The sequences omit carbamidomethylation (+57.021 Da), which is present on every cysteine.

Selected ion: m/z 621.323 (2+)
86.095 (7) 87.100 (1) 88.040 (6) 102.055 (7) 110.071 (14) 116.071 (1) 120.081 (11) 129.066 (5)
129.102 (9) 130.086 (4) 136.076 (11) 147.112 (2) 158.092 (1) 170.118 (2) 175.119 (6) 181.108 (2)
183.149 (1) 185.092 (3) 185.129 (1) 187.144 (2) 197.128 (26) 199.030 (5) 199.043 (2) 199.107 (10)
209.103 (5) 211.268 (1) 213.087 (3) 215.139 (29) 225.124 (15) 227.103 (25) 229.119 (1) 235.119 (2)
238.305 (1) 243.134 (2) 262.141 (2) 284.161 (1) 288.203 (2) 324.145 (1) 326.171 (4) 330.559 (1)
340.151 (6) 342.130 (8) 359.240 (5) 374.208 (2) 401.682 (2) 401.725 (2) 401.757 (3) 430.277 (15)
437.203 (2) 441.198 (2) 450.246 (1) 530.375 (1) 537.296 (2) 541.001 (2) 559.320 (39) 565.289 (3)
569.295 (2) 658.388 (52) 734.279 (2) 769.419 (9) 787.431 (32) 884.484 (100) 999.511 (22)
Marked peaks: 175.119 -> y1 +R, 288.203 -> y2 +L, 359.240 -> y3 +A, 430.277 -> y4 +A, 559.320 -> y5 +E, 658.388 -> y6 +V, 787.431 -> y7 +E, 884.484 -> y8 +P, 999.511 -> y9 +D, 243.134 -> b2 +EI, 158.092 -> y1-NH3, 769.419 -> y7-H2O, 225.124 -> b2-H2O, 340.151 -> b3-H2O, 437.203 -> b4-H2O, 102.055 -> a1, 215.139 -> a2, 185.092 -> DP-CO internal, 185.129 -> AL internal, 199.107 -> PE-CO internal, 213.087 -> DP internal, 227.103 -> PE internal, 229.119 -> ID internal, 326.171 -> IDP internal, 342.130 -> DPE internal, 441.198 -> DPEV internal, 86.095 -> L/I immonium, 88.040 -> D immonium
Suggested sequence: EIDPEVEAALR
Confidence: 0.99
Lower-ranked matches: none in contention
Modified residues: none
Monoisotopic mass: 1240.6299 Da
Intensity explained: 75%
Backbone bonds with an ion: 9 of 10
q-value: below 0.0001
Organism: Schistosoma mansoni
Neutral mass: 1240.631 Da

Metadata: Material from Schistosoma mansoni was analysed. The sample: material: esophageal fragment; time: adult, 45 days after mouse infection. The proteins were cleaved with trypsin.